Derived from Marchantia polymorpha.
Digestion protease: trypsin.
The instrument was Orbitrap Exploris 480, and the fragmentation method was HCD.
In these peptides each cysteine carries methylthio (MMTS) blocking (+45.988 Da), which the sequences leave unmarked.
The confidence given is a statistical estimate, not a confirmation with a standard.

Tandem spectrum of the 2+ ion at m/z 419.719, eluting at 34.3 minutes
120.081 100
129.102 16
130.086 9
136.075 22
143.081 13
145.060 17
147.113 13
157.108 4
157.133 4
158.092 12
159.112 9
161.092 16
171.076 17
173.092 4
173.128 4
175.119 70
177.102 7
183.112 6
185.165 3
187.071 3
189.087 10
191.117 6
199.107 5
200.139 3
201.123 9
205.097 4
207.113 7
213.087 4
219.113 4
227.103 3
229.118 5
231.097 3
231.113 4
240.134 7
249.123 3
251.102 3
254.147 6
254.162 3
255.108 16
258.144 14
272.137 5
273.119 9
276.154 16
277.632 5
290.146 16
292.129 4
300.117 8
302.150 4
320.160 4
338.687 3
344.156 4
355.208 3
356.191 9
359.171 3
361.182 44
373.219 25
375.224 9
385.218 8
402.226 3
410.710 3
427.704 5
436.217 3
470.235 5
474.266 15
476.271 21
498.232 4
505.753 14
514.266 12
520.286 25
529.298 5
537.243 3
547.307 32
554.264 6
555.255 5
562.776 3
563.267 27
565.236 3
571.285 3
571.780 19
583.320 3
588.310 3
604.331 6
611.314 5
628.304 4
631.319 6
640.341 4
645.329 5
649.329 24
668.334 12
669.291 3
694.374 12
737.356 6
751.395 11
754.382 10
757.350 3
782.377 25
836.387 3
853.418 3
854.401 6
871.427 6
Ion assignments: 147.113 is y1 +K | 276.154 is y2 +E | 375.224 is y3 +V | 476.271 is y4 +T | 547.307 is y5 +A | 694.374 is y6 +F | 751.395 is y7 +G | 145.060 is b2 +SG | 292.129 is b3 +F | 129.102 is y1-H2O | 130.086 is y1-NH3 | 258.144 is y2-H2O | 529.298 is y5-H2O | 338.687 is y6-H2O(2+) | 410.710 is p-H2O(2+) | 302.150 is int. FAT-H2O | 320.160 is int. FAT | 120.081 is imm F
Plausible peptides:
1) SGFATVEK (near certain, 99%)
Modifications: none | Elemental formula: C37H59N9O13 | Calculated monoisotopic mass: 837.4232 Da | Matched intensity: 29% | Bond coverage: 7 of 7 | Taxon: Marchantia polymorpha | Order not shown by the fragments: none